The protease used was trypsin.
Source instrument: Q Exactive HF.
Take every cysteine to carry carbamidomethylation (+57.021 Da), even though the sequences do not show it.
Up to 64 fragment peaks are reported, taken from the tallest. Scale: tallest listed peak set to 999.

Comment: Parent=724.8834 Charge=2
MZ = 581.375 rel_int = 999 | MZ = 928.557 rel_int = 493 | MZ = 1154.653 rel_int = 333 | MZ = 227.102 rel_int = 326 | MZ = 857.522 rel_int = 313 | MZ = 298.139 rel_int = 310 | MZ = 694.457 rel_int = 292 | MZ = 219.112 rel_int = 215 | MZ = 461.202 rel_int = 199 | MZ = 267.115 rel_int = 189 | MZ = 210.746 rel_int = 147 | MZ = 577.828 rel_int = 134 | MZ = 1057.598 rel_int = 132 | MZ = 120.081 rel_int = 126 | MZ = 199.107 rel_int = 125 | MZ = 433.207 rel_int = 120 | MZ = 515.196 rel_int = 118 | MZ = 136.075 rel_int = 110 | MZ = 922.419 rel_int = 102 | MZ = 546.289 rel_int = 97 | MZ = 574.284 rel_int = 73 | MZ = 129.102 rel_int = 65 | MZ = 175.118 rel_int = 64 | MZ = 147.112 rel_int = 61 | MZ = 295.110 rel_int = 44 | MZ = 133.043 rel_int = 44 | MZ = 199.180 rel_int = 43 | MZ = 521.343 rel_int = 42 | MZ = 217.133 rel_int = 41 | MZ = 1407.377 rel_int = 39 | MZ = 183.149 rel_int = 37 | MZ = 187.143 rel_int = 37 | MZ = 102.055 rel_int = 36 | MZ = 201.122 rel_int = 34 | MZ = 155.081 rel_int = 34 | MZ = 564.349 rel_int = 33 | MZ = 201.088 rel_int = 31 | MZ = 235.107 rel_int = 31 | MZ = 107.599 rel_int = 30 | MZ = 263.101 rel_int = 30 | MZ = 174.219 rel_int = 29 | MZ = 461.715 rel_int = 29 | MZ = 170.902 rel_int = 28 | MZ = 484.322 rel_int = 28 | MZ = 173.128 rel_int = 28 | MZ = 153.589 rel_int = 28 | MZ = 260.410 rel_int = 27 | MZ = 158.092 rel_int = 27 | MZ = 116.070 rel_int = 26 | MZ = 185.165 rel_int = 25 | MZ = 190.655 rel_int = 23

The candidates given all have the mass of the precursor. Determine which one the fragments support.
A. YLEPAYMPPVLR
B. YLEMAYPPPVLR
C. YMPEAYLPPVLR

It's C: YMPEAYLPPVLR.

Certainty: 99%
Peak assignments: 102.055 [Imm-E], 136.075 [Imm-Y], 158.092 [y1-17], 175.118 [y1], 199.107 [internal-PE-28], 201.088 [internal-EA], 227.102 [internal-PE], 235.107 [internal-AY], 267.115 [a2], 295.110 [b2], 298.139 [internal-PEA], 461.202 [internal-PEAY], 484.322 [y4], 564.349 [y5-17], 574.284 [internal-PEAYL], 577.828 [y10^2], 581.375 [y5], 694.457 [y6], 857.522 [y7], 928.557 [y8], 1057.598 [y9], 1154.653 [y10]